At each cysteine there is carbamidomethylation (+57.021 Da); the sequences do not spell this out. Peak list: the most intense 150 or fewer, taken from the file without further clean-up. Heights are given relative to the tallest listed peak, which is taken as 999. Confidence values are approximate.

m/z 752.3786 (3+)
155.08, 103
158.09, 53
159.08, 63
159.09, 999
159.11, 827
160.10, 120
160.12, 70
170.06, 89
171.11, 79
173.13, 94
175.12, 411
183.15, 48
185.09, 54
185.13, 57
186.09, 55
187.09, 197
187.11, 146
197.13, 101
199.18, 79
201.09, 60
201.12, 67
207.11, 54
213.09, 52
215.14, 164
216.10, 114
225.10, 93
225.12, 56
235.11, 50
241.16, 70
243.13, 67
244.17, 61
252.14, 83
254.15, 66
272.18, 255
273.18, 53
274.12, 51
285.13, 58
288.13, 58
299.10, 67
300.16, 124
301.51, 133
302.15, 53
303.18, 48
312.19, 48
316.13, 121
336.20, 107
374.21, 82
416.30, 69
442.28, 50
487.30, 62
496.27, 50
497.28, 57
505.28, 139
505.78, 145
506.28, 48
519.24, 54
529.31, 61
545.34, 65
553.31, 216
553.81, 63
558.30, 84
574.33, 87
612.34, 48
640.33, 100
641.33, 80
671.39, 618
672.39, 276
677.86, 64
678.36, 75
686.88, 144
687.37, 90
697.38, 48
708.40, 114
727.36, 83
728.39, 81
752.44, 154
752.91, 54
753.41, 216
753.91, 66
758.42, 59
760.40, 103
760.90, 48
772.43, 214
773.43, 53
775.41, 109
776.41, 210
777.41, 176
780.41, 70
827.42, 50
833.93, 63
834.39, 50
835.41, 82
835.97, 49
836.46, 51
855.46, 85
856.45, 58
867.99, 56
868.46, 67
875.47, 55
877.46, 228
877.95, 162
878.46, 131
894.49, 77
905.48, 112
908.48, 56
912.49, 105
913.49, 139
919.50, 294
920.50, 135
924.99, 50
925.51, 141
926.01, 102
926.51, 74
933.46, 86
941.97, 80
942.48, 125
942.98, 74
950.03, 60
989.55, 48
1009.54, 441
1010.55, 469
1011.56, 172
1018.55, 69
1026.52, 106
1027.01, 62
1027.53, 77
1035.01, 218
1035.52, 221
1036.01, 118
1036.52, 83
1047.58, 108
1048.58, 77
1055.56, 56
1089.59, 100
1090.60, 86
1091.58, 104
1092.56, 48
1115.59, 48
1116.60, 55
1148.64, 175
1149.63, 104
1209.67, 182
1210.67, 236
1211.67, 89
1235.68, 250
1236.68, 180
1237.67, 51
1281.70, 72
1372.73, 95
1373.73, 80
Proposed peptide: SVWESFFHSTKFTPSLAQR (99%)
Monoisotopic mass: 2254.1171 Da
Precursor mass error: -1.4 ppm
Neutral mass: 2254.114 Da
Order not shown by the fragments: S1-V2
Assignments: y(1)-NH3+ at 158.09, Imm-W at 159.09, a(2)+ at 159.11, Imm-W isotope at 160.10, a(2)+ isotope at 160.12, internal SL-CO at 173.13, y(1)+ at 175.12, internal PS at 185.09, internal LA at 185.13, b(2)+ at 187.11, internal SL at 201.12, internal SF-CO at 207.11, internal HS at 225.10, internal SF at 235.11, internal FH at 285.13, internal WE-CO at 288.13, y(2)+ at 303.18, internal WE at 316.13, y(6)++ at 336.20, y(3)+ at 374.21, y(4)+ at 487.30, internal SFFH at 519.24, y(5)+ at 574.33, y(6)+ at 671.39, y(6)+ isotope at 672.39, y(12)-H2O++ at 677.86, y(12)-NH3++ at 678.36, y(12)++ at 686.88, y(13)++ at 760.40, y(13)++ isotope at 760.90, y(7)+ at 772.43, y(7)+ isotope at 773.43, y(14)++ at 833.93, y(15)-H2O++ at 868.46, y(15)++ at 877.46, y(15)++ isotope at 877.95, y(15)++ 2nd isotope at 878.46, y(8)+ at 919.50, y(8)+ isotope at 920.50, y(16)-NH3++ at 933.46, y(16)++ at 941.97, y(16)++ isotope at 942.48, y(16)++ 2nd isotope at 942.98, y(17)++ at 1035.01, y(17)++ isotope at 1035.52, y(17)++ 2nd isotope at 1036.01, y(17)++ 3rd isotope at 1036.52, y(9)+ at 1047.58, y(9)+ isotope at 1048.58, y(10)+ at 1148.64, y(11)+ at 1235.68, y(11)+ isotope at 1236.68, y(12)+ at 1372.73, y(12)+ isotope at 1373.73

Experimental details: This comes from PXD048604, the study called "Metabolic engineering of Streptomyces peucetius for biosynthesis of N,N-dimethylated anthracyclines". Origin (species): Streptomyces peucetius subsp. caesius. The industrial Streptomyces peucetius strain G001 was engineered with aclarubicin and rhodomycin pathway genes and a dnrS deletion to produce N,N-dimethylated anthracyclines. Label-free quantitative proteomics of the engineered strain MAG304, grown in E1 medium and harvested after 2, 3 or 4 days, was used to check whether the P450 DoxA is abundant enough. Digestion was done with trypsin. Spectra were recorded on Q Exactive HF using HCD fragmentation.